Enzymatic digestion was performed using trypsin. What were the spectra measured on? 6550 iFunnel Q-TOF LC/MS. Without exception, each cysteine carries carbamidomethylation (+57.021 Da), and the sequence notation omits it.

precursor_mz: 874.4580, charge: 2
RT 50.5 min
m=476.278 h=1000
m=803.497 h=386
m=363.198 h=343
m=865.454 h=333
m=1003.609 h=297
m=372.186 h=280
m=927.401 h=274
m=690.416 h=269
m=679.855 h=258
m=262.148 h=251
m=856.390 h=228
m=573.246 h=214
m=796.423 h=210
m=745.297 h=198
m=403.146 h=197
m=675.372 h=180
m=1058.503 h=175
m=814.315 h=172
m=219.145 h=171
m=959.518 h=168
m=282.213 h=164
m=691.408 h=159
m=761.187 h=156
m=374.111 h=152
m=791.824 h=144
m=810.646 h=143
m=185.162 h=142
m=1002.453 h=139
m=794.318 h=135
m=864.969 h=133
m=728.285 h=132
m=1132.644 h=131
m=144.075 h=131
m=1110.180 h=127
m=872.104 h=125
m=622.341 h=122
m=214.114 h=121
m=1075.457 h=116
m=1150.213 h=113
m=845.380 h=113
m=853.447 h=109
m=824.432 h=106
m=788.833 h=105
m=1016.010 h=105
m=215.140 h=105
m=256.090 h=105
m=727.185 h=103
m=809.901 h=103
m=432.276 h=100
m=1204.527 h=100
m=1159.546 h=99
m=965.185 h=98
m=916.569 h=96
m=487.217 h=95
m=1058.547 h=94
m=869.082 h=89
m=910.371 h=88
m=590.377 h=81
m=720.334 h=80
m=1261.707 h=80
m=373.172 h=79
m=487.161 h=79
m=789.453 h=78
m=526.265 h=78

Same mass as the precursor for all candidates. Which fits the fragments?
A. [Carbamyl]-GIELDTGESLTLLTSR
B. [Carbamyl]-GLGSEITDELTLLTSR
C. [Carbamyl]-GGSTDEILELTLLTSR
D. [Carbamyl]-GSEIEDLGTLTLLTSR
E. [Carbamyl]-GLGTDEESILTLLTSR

[Carbamyl]-GLGTDEESILTLLTSR, labeled E. Matched ions (b and y): 9 for A, 11 for B, 8 for C, 8 for D and 16 for E.

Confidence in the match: strong, 85%
Annotated peaks: 214.114 (b2); 215.140 (internal LT); 262.148 (y2); 363.198 (y3); 372.186 (b4); 403.146 (internal GTDE); 476.278 (y4); 487.217 (b5); 622.341 (y11-H2O^2); 679.855 (y12-H2O^2); 690.416 (y6); 745.297 (b7); 803.497 (y7); 814.315 (b8-H2O); 824.432 (y15^2); 865.454 (precursor-H2O^2); 916.569 (y8); 927.401 (b9-H2O); 1003.609 (y9); 1058.503 (b10); 1132.644 (y10); 1159.546 (b11); 1261.707 (y11)